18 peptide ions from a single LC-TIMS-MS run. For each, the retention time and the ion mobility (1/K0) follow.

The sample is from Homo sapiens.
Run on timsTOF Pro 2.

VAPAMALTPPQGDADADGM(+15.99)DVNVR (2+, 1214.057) RT 73.2 min; 1/K0 = 1.293
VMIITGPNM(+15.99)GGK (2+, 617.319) RT 50.3 min; 1/K0 = 0.960
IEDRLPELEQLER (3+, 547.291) RT 66.8 min; 1/K0 = 0.816
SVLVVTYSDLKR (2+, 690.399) RT 58.6 min; 1/K0 = 1.052
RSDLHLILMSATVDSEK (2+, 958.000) RT 66.1 min; 1/K0 = 1.205
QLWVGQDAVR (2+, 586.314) RT 60.3 min; 1/K0 = 0.931
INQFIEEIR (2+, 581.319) RT 61.9 min; 1/K0 = 0.927
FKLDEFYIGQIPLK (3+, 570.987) RT 88.0 min; 1/K0 = 0.882
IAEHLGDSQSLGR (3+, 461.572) RT 38.8 min; 1/K0 = 0.786
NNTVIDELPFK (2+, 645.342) RT 75.1 min; 1/K0 = 0.957
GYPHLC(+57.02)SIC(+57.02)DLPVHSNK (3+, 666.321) RT 57.9 min; 1/K0 = 0.956
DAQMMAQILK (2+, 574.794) RT 68.1 min; 1/K0 = 0.918
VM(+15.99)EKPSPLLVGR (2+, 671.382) RT 43.7 min; 1/K0 = 1.007
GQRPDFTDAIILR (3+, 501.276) RT 67.2 min; 1/K0 = 0.834
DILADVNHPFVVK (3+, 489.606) RT 73.5 min; 1/K0 = 0.851
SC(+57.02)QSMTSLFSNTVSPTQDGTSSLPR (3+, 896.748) RT 77.7 min; 1/K0 = 1.031
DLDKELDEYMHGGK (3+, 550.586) RT 63.1 min; 1/K0 = 0.842
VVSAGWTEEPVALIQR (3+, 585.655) RT 79.0 min; 1/K0 = 0.879